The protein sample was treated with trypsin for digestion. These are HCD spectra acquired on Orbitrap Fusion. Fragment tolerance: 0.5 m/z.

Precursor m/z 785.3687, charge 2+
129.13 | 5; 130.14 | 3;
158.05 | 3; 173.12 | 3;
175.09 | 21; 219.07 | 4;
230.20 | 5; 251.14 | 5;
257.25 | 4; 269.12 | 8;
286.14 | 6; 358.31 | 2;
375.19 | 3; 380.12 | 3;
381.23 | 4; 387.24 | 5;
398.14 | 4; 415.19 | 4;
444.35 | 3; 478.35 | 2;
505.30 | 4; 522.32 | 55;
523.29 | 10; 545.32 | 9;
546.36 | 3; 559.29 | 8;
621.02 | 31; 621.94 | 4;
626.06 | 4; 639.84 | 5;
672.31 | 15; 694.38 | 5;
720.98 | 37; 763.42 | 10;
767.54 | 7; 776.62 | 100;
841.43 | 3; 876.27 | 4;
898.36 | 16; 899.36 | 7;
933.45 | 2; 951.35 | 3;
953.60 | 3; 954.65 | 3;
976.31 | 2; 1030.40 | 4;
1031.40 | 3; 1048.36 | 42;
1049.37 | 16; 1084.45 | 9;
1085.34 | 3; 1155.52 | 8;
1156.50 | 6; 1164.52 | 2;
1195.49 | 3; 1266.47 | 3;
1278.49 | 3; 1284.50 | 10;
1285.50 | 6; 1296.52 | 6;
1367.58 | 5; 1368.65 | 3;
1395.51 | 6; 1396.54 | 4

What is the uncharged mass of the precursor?
With 1.00728 as the proton mass, (m/z − 1.00728) × 2 = 1568.723 Da.

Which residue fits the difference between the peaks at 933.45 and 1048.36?
The spacing comes out at 114.91. That corresponds to aspartate (D), residue mass 115.03.

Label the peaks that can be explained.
{"158.05": "y1-NH3", "175.09": "y1", "269.12": "b2-NH3", "286.14": "b2", "375.19": "y3", "387.24": "a3", "398.14": "b3-NH3", "415.19": "b3", "522.32": "y4", "523.29": "y4 iso1", "672.31": "b6", "694.38": "y6", "720.98": "y13 2+", "776.62": "precursor-H2O 2+", "841.43": "y7", "876.27": "b8", "898.36": "y8", "899.36": "y8 iso1", "933.45": "b9", "1030.40": "b10-H2O", "1048.36": "b10", "1049.37": "b10 iso1", "1084.45": "y10", "1085.34": "y10 iso1", "1155.52": "y11", "1156.50": "y11 iso1", "1195.49": "b11", "1266.47": "y12-H2O", "1278.49": "b12-H2O", "1284.50": "y12", "1285.50": "y12 iso1", "1296.52": "b12", "1367.58": "a13", "1395.51": "b13", "1396.54": "b13 iso1"}

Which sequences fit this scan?
EREAGEGFGDFTVR
Estimated probability: 99%